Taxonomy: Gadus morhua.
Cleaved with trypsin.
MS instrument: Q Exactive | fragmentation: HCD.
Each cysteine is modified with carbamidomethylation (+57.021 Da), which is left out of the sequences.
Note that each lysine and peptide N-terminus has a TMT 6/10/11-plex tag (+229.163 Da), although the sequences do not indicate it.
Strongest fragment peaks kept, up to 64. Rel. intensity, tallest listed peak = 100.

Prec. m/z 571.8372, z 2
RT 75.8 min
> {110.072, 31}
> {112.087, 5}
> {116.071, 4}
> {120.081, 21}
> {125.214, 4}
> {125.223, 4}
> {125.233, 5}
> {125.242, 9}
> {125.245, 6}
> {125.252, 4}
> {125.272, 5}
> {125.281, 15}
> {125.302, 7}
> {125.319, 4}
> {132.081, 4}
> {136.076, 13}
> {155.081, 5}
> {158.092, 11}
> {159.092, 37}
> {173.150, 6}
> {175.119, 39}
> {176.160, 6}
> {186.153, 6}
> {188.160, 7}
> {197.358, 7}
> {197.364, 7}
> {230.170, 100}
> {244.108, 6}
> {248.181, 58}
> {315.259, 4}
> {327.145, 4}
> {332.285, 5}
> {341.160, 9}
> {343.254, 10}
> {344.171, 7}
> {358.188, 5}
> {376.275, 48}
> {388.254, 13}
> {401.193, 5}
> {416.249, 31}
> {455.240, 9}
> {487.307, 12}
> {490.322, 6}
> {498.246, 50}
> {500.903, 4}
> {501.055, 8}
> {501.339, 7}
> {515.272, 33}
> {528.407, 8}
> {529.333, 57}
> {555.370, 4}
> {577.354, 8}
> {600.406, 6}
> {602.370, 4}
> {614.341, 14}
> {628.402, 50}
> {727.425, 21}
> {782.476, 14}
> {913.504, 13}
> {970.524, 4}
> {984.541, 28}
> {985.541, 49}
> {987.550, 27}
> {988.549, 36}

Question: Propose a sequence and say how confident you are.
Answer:
1. WLVPGWR: confident

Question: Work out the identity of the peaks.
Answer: y(1)+ at 175.12, y(4)+ at 515.27, y(5)+ at 614.34, y(6)+ at 727.43, b(1)+ at 416.25, b(2)+ at 529.33, b(3)+ at 628.40, b(5)+ at 782.48, y(1)-NH3+ at 158.09, y(2)-NH3+ at 344.17, y(3)-NH3+ at 401.19, y(4)-NH3+ at 498.25, a(1)+ at 388.25, a(2)+ at 501.34, a(3)+ at 600.41, int PGW at 341.16, imm. R-NH3 at 112.09, imm. W at 159.09, whole tag at 230.17

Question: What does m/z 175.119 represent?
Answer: mz=175.119; ion=y(1)+; description=the last residue (R), charge 1+

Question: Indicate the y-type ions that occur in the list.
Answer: y1, y4, y5 and y6.

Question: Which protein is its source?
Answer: Tyrosine aminotransferase (tat, A0A8C5ALW0), residues 298 to 304.

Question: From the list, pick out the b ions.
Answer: b1, b2, b3 and b5.